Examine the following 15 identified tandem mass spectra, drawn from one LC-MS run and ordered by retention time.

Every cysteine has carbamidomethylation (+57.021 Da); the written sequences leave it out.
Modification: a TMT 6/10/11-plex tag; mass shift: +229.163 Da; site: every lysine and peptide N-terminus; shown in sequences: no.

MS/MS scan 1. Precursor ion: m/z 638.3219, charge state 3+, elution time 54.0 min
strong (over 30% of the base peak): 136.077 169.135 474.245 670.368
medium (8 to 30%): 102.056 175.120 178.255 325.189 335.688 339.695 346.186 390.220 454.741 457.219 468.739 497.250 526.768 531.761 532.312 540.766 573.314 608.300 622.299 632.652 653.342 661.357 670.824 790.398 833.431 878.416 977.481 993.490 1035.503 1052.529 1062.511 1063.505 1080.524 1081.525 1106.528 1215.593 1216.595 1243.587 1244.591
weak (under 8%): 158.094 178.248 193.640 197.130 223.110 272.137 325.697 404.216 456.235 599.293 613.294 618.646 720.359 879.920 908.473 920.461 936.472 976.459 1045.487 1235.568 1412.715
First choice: RYEEEGSYPVQGNR
Est. probability: 99%
Runners-up: none found
Fragment matches: {"E immonium": 102.056, "Y immonium": 136.077, "y1-NH3": 158.094, "int(PV-CO)": 169.135, "y1": 175.120, "b1^2": 193.640, "int(PV)": 197.130, "y2-NH3": 272.137, "int(PVQ)": 325.189, "y6^2": 335.688, "b3^2": 339.695, "y3": 346.186, "b4^2": 404.216, "y4-H2O": 456.235, "y4-NH3": 457.219, "b5^2": 468.739, "y4": 474.245, "b6^2": 497.250, "b7-H2O^2": 531.761, "b2-NH3": 532.312, "b7^2": 540.766, "y5": 573.314, "b8-H2O^2": 613.294, "b8^2": 622.299, "y6-NH3": 653.342, "b3-NH3": 661.357, "y6": 670.368, "b9^2": 670.824, "b10^2": 720.359, "b4-NH3": 790.398, "y7": 833.431, "a5": 908.473, "y8": 920.461, "b5": 936.472, "b6-NH3": 976.459, "y9": 977.481, "b6": 993.490, "a7": 1052.529, "b7-H2O": 1062.511, "b7-NH3": 1063.505, "b7": 1080.524, "b7 M+1": 1081.525, "y10": 1106.528, "a8": 1215.593, "a8 M+1": 1216.595, "y11": 1235.568, "b8": 1243.587, "b8 M+1": 1244.591}

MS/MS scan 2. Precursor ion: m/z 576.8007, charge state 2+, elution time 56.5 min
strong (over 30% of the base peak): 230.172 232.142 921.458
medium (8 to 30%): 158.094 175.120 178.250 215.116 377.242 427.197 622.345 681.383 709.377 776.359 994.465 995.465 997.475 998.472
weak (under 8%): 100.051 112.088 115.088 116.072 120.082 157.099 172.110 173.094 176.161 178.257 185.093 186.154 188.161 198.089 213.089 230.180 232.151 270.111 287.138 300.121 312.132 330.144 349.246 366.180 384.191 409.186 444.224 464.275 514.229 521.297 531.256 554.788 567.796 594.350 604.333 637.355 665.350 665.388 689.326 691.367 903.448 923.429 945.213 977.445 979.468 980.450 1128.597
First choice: FSGTSPDGR
Est. probability: 99%
Runners-up: none found
Fragment matches: {"R-NH3 immonium": 112.088, "F immonium": 120.082, "int(SP-CO)": 157.099, "y1-NH3": 158.094, "y1": 175.120, "int(SP)": 185.093, "int(PD)": 213.089, "y2-NH3": 215.116, "cleaved tag": 230.172, "y2": 232.142, "int(PDG)": 270.111, "int(SPD)": 300.121, "y3-NH3": 330.144, "a1": 349.246, "b1": 377.242, "y4-NH3": 427.197, "y4": 444.224, "b2": 464.275, "y5-NH3": 514.229, "b3": 521.297, "y5": 531.256, "parent-H2O^2": 567.796, "a4": 594.350, "b4-H2O": 604.333, "b4": 622.345, "a5": 681.383, "y7": 689.326, "b5-H2O": 691.367, "b5": 709.377, "y8": 776.359, "b7-H2O": 903.448, "b7": 921.458}

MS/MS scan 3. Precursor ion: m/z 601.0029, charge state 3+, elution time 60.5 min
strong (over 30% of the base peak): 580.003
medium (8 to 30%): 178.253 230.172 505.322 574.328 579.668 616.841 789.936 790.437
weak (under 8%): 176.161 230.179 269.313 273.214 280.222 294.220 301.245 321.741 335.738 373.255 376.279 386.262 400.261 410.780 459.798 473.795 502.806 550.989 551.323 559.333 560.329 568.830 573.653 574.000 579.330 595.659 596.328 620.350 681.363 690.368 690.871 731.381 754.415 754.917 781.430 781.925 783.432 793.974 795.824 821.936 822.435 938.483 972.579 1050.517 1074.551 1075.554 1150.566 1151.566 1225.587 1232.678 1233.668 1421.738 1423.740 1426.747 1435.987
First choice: KM[Oxidation]EFGNDEK
Est. probability: 90%
Runners-up: none found
Fragment matches: {"cleaved tag": 230.172, "b1^2": 294.220, "y1": 376.279, "y2": 505.322, "parent-CH4SO^3": 579.668, "y3": 620.350, "y6": 938.483, "y8-CH4SO": 1150.566, "y8-CH4SO M+1": 1151.566, "b7-CH4SO": 1232.678}

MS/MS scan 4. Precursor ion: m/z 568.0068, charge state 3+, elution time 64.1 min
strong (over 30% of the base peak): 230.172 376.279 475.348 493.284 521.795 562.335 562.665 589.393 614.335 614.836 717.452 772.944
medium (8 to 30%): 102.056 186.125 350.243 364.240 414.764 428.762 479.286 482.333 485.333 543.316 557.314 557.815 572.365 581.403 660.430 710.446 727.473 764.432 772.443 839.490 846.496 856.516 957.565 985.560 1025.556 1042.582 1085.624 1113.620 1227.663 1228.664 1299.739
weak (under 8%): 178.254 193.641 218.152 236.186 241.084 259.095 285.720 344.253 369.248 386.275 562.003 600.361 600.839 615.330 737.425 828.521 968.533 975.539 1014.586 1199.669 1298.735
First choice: RLVEEEGANVK
Est. probability: 99%
Runners-up: none found
Fragment matches: {"E immonium": 102.056, "b1^2": 193.641, "cleaved tag": 230.172, "int(EE-H2O)": 241.084, "int(EE)": 259.095, "b4^2": 364.240, "y1": 376.279, "b1": 386.275, "b5^2": 428.762, "y2": 475.348, "b2-NH3": 482.333, "b6^2": 493.284, "b7^2": 521.795, "b8^2": 557.314, "b8^2 M+1": 557.815, "parent-H2O^3": 562.003, "parent-NH3^3": 562.335, "parent-NH3^3 M+1": 562.665, "y3-NH3": 572.365, "b3-NH3": 581.403, "y3": 589.393, "b9^2": 614.335, "b9^2 M+1": 614.836, "y4": 660.430, "b4-NH3": 710.446, "y5": 717.452, "b4": 727.473, "a5": 828.521, "b5-NH3": 839.490, "y6": 846.496, "b5": 856.516, "a6": 957.565, "b6-NH3": 968.533, "y7": 975.539, "b6": 985.560, "a7": 1014.586, "b7-NH3": 1025.556, "b7": 1042.582, "a8": 1085.624, "b8": 1113.620, "a9": 1199.669, "b9": 1227.663, "b9 M+1": 1228.664, "y10-H2O": 1298.735}

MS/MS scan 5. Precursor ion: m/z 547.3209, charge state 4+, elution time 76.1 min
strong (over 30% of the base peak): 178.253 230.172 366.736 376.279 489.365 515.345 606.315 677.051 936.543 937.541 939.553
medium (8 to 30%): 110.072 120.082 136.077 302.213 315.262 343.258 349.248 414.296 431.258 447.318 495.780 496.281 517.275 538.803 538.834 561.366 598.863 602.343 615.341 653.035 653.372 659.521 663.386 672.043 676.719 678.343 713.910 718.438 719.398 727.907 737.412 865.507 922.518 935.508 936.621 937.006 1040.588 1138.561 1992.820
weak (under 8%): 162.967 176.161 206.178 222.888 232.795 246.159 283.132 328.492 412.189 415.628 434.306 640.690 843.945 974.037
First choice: LAFYKDEEERAK
Est. probability: 99%
Runners-up: none found
Fragment matches: {"F immonium": 120.082, "Y immonium": 136.077, "cleaved tag": 230.172, "y3^2": 302.213, "a1": 315.262, "b1": 343.258, "y4^2": 366.736, "y1": 376.279, "b2": 414.296, "y5^2": 431.258, "y2": 447.318, "y6^2": 495.780, "y6^2 M+1": 496.281, "b3": 561.366, "b6^2": 598.863, "int(KDE)": 602.343, "y11^3": 615.341, "b7^2": 663.386, "b8-NH3^2": 719.398, "b8^2": 727.907, "y11^2": 922.518}

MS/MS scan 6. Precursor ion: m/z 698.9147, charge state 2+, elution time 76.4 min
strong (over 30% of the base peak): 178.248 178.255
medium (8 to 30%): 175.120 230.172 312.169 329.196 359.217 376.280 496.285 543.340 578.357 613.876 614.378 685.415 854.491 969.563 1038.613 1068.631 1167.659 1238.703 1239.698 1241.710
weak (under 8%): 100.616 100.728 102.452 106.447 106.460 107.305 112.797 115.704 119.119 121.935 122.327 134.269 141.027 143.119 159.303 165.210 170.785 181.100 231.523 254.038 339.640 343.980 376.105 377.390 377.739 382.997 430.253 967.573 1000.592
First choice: EALAAVQGVPGR
Est. probability: 99%
Runners-up: none found
Fragment matches: {"y1": 175.120, "cleaved tag": 230.172, "y3-NH3": 312.169, "y3": 329.196, "b1": 359.217, "b2": 430.253, "b3": 543.340, "b4": 614.378, "b5": 685.415, "y9": 854.491, "y10": 967.573, "b8": 969.563, "y11": 1038.613, "b9": 1068.631}

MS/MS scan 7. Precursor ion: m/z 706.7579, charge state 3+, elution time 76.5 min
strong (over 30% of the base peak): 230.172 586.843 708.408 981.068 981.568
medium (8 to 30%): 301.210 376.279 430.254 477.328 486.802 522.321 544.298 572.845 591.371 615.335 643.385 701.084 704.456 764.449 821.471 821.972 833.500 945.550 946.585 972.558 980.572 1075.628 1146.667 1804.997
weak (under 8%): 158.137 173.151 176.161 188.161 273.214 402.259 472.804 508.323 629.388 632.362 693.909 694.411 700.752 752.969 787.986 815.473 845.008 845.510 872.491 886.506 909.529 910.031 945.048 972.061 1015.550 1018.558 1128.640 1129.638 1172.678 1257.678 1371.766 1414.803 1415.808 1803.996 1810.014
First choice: AENAKAEIELNTK
Est. probability: 99%
Runners-up: none found
Fragment matches: {"cleaved tag": 230.172, "a1": 273.214, "b1": 301.210, "y1": 376.279, "a2": 402.259, "b2": 430.254, "y2": 477.328, "b5^2": 486.802, "b6^2": 522.321, "b3": 544.298, "b7^2": 586.843, "y3": 591.371, "b4": 615.335, "int(AKAE)": 629.388, "b8^2": 643.385, "parent-H2O^3": 700.752, "parent-NH3^3": 701.084, "y4": 704.456, "b10^2": 764.449, "y10^2": 787.986, "b11^2": 821.471, "b11^2 M+1": 821.972, "y5": 833.500, "y11^2": 845.008, "y11^2 M+1": 845.510, "y12^2": 909.529, "y12^2 M+1": 910.031, "y6": 946.585, "y7": 1075.628, "y8-NH3": 1129.638, "y8": 1146.667, "b7": 1172.678, "b9": 1414.803, "b9 M+1": 1415.808}

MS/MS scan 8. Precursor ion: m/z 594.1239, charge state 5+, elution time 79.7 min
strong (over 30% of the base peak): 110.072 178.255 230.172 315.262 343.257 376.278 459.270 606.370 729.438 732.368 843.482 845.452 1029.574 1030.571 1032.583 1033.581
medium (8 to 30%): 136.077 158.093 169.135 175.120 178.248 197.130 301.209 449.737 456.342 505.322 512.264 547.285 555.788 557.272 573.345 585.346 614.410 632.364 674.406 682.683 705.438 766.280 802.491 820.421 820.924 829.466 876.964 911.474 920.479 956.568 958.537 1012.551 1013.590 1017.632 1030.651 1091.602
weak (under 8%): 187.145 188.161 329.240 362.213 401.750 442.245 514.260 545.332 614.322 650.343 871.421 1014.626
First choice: APFSHEELIRDDISHSTPVTEK
Est. probability: 99%
Runners-up: none found
Fragment matches: {"H immonium": 110.072, "cleaved tag": 230.172, "b1": 301.209, "y1": 376.278, "y5^2": 401.750, "b6^2": 449.737, "y2": 505.322, "b7^2": 514.260, "b3": 545.332, "b12^3": 547.285, "y3": 606.370, "b4": 632.364, "y4": 705.438, "y5": 802.491, "b12^2": 820.421, "b12^2 M+1": 820.924, "b13^2": 876.964, "b14-H2O^2": 911.474, "b14^2": 920.479}

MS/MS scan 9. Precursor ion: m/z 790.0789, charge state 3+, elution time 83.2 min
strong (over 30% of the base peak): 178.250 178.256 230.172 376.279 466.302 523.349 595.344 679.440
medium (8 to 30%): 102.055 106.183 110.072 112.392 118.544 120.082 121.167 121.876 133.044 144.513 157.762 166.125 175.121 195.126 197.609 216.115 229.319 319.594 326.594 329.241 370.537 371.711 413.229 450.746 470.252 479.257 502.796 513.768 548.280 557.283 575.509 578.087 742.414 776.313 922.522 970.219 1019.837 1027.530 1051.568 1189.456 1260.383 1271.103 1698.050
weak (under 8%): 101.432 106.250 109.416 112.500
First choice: VHEFTGGSCIEENGVFK
Est. probability: 99%
Runners-up: none found
Fragment matches: {"E immonium": 102.055, "H immonium": 110.072, "F immonium": 120.082, "C(cam) immonium": 133.044, "cleaved tag": 230.172, "b1": 329.241, "b4^2": 371.711, "y1": 376.279, "b5-H2O^2": 413.229, "b6^2": 450.746, "b2": 466.302, "b7-H2O^2": 470.252, "b7^2": 479.257, "b8-H2O^2": 513.768, "y2": 523.349, "b3": 595.344, "y4": 679.440, "b4": 742.414, "y6": 922.522, "y7": 1051.568}

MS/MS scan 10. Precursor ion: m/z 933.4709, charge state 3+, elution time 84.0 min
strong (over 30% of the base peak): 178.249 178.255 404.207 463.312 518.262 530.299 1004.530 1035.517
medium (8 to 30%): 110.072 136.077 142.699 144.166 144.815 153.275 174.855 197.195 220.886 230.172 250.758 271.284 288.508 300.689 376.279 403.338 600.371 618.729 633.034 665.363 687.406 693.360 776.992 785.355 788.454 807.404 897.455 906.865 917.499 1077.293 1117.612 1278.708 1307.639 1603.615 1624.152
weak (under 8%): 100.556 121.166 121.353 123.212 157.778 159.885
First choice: YHYNIDVGDM[Oxidation]DILSETSHSK
Est. probability: 99%
Runners-up: none found
Fragment matches: {"H immonium": 110.072, "Y immonium": 136.077, "cleaved tag": 230.172, "y3^2": 300.689, "y1": 376.279, "b4^2": 404.207, "y2": 463.312, "b6^2": 518.262, "b2": 530.299, "y3": 600.371, "a3": 665.363, "y4": 687.406, "b3": 693.360, "y5": 788.454, "b4": 807.404, "y6": 917.499, "y7": 1004.530, "b6": 1035.517, "y8": 1117.612}

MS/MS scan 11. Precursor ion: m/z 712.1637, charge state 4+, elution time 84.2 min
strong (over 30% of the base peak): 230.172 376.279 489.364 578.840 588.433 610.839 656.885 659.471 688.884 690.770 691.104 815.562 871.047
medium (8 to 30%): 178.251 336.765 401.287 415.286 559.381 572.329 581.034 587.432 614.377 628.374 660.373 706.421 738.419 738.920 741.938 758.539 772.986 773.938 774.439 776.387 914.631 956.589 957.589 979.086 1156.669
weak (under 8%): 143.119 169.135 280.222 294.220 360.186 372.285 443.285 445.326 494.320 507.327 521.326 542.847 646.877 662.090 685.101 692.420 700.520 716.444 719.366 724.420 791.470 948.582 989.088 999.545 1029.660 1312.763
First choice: VNEM[Oxidation]GLSEPVIQADLDKKR
Est. probability: 90%
Runners-up: none found
Fragment matches: {"cleaved tag": 230.172, "a2": 415.286, "b2": 443.285, "y3^2": 445.326, "y4-NH3^2": 494.320, "y5^2": 559.381, "b3": 572.329, "y11^3": 581.034, "y8^2": 716.444, "b4": 719.366, "y9^2": 772.986, "b5": 776.387, "y11^2": 871.047, "y13^2": 979.086}
Probably co-isolated: KIEM[Oxidation]EDVGVAVIK [z=3] - y1 376.279, y2 489.364, y3 588.433, y4 659.471, b2 700.520, y5 758.539, y6 815.562, y7 914.631, y8 1029.660

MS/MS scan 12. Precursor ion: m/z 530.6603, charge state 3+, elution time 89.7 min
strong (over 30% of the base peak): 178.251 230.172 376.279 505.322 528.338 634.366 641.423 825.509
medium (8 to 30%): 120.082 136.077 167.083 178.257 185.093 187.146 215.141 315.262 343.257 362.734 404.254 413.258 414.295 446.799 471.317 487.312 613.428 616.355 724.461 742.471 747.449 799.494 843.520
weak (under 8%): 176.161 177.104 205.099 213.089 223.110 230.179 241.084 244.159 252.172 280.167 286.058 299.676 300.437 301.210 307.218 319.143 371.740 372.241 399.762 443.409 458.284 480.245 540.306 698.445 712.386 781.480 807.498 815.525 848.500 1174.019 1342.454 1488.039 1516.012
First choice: LLTQGTIEEK
Est. probability: 99%
Runners-up: none found
Fragment matches: {"int(LT-CO)": 187.146, "int(LT)": 215.141, "cleaved tag": 230.172, "y2-H2O^2": 244.159, "a1": 315.262, "b1": 343.257, "y1": 376.279, "y2-H2O": 487.312, "y2": 505.322, "y3-H2O": 616.355, "y3": 634.366, "b5-H2O": 724.461, "b5": 742.471, "y4": 747.449, "a6": 815.525, "b6-H2O": 825.509, "b6": 843.520, "y5": 848.500}

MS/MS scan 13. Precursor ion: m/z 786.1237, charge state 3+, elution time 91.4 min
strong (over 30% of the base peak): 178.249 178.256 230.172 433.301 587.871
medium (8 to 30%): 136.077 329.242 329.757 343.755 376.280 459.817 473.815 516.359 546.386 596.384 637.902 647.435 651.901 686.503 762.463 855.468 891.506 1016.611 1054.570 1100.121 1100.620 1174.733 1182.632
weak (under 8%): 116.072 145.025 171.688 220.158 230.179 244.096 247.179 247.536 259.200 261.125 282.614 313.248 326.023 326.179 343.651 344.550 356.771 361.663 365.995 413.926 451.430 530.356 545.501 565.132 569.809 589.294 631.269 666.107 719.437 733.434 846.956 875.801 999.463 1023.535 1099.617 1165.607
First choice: VKPYLDQYEDTLGK
Est. probability: 99%
Runners-up: none found
Fragment matches: {"Y immonium": 136.077, "cleaved tag": 230.172, "int(DQ)": 244.096, "int(PY)": 261.125, "b1": 329.242, "b2^2": 343.755, "y1": 376.280, "y2": 433.301, "b4^2": 473.815, "b5^2": 530.356, "y3": 546.386, "b6^2": 587.871, "y4": 647.435, "b7^2": 651.901, "b2": 686.503, "b8^2": 733.434, "y5": 762.463, "b10-NH3^2": 846.956, "b10^2": 855.468, "y6": 891.506, "y7": 1054.570, "y8-NH3": 1165.607, "b6": 1174.733, "y8": 1182.632}

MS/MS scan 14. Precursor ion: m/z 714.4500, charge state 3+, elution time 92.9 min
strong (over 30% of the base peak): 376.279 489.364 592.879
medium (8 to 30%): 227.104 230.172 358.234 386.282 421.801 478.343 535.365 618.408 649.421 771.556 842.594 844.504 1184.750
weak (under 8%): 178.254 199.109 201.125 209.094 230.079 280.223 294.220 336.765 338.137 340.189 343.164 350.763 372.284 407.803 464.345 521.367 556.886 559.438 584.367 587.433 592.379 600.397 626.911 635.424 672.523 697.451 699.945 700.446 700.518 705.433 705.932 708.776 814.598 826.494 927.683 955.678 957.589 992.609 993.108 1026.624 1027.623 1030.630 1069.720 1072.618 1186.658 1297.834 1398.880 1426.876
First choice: KIAAINDLEPEIK
Est. probability: 99%
Runners-up: none found
Fragment matches: {"int(EP-CO)": 199.109, "int(EP-H2O)": 209.094, "int(EP)": 227.104, "int(ND)": 230.079, "cleaved tag": 230.172, "b1^2": 294.220, "int(LEP)": 340.189, "int(IND)": 343.164, "b2^2": 350.763, "y4^2": 358.234, "y1": 376.279, "b3^2": 386.282, "b4^2": 421.801, "b5^2": 478.343, "y2": 489.364, "b6^2": 535.365, "a1": 559.438, "b7-NH3^2": 584.367, "b1": 587.433, "b7^2": 592.879, "y3-H2O": 600.397, "y3": 618.408, "b8^2": 649.421, "a2": 672.523, "y4-H2O": 697.451, "b2": 700.518, "b9-NH3^2": 705.433, "b9-NH3^2 M+1": 705.932, "parent-NH3^3": 708.776, "b3": 771.556, "a4": 814.598, "y5-H2O": 826.494, "b4": 842.594, "y5": 844.504, "a5": 927.683, "b5": 955.678, "y6": 957.589, "b6": 1069.720, "y7": 1072.618, "b7": 1184.750, "y8": 1186.658, "b8": 1297.834, "a9": 1398.880, "b9": 1426.876}

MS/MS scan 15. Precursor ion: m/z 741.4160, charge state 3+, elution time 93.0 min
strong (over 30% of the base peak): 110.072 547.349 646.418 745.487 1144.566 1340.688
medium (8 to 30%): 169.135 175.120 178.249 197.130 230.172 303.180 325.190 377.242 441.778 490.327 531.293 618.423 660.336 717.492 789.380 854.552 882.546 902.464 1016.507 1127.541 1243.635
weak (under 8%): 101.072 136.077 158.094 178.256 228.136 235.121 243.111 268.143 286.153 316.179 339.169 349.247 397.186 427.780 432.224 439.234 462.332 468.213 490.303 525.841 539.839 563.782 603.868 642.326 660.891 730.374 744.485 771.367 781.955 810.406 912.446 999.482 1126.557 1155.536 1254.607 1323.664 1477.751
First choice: FIGVVHPVQNLEEVEQR
Est. probability: 99%
Runners-up: none found
Fragment matches: {"Q immonium": 101.072, "H immonium": 110.072, "y1-NH3": 158.094, "int(PV-CO)": 169.135, "y1": 175.120, "int(PV)": 197.130, "int(VQ)": 228.136, "cleaved tag": 230.172, "int(HP)": 235.121, "int(QN)": 243.111, "y2-NH3": 286.153, "y2": 303.180, "int(PVQ)": 325.190, "a1": 349.247, "b1": 377.242, "y3": 432.224, "int(PVQN)": 439.234, "b6^2": 441.778, "a2": 462.332, "b7^2": 490.303, "b2": 490.327, "y4": 531.293, "b8^2": 539.839, "b3": 547.349, "y9-H2O^2": 563.782, "b9^2": 603.868, "a4": 618.423, "y5-H2O": 642.326, "b4": 646.418, "y5": 660.336, "b10^2": 660.891, "a5": 717.492, "y12-H2O^2": 730.374, "b5": 745.487, "y6-H2O": 771.367, "b12^2": 781.955, "y6": 789.380, "a6": 854.552, "b6": 882.546, "y7": 902.464, "y8-NH3": 999.482, "y8": 1016.507, "y9-H2O": 1126.557, "y9-NH3": 1127.541, "y9": 1144.566, "y10": 1243.635, "y11-NH3": 1323.664, "y11": 1340.688, "y12": 1477.751}

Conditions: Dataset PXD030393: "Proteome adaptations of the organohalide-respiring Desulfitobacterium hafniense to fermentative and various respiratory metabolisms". This one is from Desulfitobacterium hafniense DCB-2. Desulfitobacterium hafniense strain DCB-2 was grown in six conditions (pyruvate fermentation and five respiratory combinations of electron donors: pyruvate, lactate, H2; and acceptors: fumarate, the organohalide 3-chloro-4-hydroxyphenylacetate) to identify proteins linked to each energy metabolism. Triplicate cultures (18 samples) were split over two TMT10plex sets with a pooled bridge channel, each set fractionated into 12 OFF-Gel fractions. The sample: strain: DCB-2; material: cells; extract: OFF-Gel peptide fraction; fraction: 03. Proteolytic enzyme: trypsin. How were the spectra acquired? On Orbitrap Fusion Lumos, using HCD.